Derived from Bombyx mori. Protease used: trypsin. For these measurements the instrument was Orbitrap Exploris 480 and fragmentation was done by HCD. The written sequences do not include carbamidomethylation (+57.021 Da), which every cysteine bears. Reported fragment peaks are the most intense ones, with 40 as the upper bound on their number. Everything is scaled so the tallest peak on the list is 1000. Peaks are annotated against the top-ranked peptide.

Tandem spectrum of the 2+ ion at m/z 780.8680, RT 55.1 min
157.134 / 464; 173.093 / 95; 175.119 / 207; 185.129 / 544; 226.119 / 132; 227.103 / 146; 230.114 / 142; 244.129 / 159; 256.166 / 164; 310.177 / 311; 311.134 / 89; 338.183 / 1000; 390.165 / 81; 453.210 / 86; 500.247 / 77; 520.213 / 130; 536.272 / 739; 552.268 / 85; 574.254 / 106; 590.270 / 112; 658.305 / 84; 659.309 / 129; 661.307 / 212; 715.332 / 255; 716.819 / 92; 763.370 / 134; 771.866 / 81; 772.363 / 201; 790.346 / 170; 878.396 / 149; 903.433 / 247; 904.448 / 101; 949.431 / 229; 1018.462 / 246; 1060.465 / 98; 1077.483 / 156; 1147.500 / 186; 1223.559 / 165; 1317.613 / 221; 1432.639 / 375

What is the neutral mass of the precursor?
1559.721 Da, i.e. (m/z − 1.00728) × 2.

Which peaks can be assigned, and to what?
- 175.12: y1
- 338.18: y2
- 453.21: y3
- 590.27: y4
- 661.31: y5
- 790.35: y6
- 903.43: y7
- 1018.46: y8
- 1147.50: y9
- 574.25: y9++
- 1317.61: y11
- 659.31: y11++
- 1432.64: y12
- 716.82: y12++
- 244.13: b2
- 658.31: b6
- 1223.56: b11
- 226.12: b2-H2O
- 227.10: b2-NH3
- 771.87: p-H2O++
- 772.36: p-NH3++

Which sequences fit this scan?
KN(deam)GLEDLEAHDYR (0.99)